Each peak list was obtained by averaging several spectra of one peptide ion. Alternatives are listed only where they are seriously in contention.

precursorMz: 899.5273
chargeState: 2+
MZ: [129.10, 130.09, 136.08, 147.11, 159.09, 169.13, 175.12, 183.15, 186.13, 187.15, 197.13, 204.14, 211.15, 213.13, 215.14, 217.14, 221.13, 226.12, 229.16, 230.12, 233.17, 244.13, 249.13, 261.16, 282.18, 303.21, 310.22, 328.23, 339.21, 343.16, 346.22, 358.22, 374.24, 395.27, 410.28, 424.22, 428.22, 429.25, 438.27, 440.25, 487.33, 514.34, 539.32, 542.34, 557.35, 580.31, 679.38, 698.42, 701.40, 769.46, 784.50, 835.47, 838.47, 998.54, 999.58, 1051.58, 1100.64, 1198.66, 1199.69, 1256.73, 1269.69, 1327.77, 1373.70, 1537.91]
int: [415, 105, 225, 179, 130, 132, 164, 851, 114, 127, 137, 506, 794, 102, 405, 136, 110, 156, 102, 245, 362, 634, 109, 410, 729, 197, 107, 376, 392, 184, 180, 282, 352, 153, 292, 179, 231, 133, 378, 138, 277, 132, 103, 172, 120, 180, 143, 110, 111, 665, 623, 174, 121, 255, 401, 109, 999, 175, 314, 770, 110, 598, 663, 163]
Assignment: IFPLAGVTTNPSIIAVGK, probability 99%
Chemical formula: C84H140N20O23; Theoretical neutral mass: 1797.0400 Da; Matched intensity: 60%; Bonds covered: 12 of 17
Marked peaks: {"y1": 147.11, "y2": 204.14, "y3": 303.21, "y4": 374.24, "y5": 487.33, "y8": 784.50, "y11": 1100.64, "y13": 1256.73, "y14": 1327.77, "y16": 1537.91, "y16^2": 769.46, "b2": 261.16, "b3": 358.22, "b5": 542.34, "b7": 698.42, "b12": 1198.66, "y1-H2O": 129.10, "y1-NH3": 130.09, "y2-H2O": 186.13, "a2": 233.17, "a5": 514.34, "internal PL-CO": 183.15, "internal PL": 211.15, "internal PLA": 282.18, "internal PLAG": 339.21, "internal FPLA": 429.25, "internal PLAGV": 438.27, "internal PLAGVT": 539.32}

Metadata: Organism(s): Escherichia coli. Fragmentation = HCD.